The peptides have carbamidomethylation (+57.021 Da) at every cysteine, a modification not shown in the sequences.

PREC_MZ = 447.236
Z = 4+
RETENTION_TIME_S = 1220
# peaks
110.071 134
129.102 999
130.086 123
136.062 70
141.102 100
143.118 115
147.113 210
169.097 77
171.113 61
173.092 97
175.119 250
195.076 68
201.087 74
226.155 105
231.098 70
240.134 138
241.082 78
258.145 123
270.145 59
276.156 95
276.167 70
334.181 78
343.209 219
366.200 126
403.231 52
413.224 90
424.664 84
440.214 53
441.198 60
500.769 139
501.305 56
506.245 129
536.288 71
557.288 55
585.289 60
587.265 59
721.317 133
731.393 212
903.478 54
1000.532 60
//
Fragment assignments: y1 +K = 147.113, y2 +E = 276.156, y4 +TE = 506.245, y6 +PK = 731.393, y6^2 = 366.200, y8 +AT = 903.478, y9 +P = 1000.532, y9^2 = 500.769, y9^3 = 334.181, y10^2 +A = 536.288, b5 = 587.265, y1-H2O = 129.102, y1-NH3 = 130.086, y2-H2O = 258.145, b4-H2O = 440.214, b4-NH3 = 441.198, int(APA) = 240.134, int(PAT) = 270.145, int(PKTEE) = 585.289
Top candidate: KAEEEKAPATPKTEEK (prob. 99%)
Mods: none
Bonds covered: 8 of 15
Organism: Homo sapiens
Measured neutral mass: 1784.915 Da
Stretches of unproven order: K1-E5, A9-T10, P11-K12, T13-E14

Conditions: The sample was obtained from Homo sapiens. Sample conditions: clinical group: histologically normal; time: adult; material: frontal cortex; extract: basic reversed-phase peptide fractionation; method: basic reversed-phase fractionation, LTQ Orbitrap Elite; fraction: 01. The protease used was trypsin. Fragmentation was carried out by HCD.